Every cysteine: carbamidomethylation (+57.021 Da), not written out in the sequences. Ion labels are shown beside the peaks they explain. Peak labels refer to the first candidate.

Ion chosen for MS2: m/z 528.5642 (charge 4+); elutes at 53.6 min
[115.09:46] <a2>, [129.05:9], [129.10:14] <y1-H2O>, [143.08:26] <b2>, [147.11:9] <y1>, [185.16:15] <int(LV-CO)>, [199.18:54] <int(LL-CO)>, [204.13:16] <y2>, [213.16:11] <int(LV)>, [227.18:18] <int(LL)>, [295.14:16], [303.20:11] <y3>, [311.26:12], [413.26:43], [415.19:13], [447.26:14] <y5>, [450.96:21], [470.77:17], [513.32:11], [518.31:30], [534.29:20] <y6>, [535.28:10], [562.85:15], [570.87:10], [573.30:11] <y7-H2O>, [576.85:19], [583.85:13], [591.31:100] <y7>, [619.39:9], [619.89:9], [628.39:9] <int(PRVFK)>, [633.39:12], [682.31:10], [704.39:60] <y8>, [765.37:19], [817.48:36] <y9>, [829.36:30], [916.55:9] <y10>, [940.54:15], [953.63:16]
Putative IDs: {"AAPSQPRVFKLVLLGSGSVGK": "high"}
PTMs: none
Calculated mass: 2110.2263 Da
Precursor mass error: +0.7 ppm
Share of listed intensity explained: 57%
Backbone bonds with an ion: 10 of 20
Organism: Homo sapiens

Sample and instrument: The sample was obtained from Homo sapiens. Digestion was done with trypsin. MS/MS fragmentation: HCD.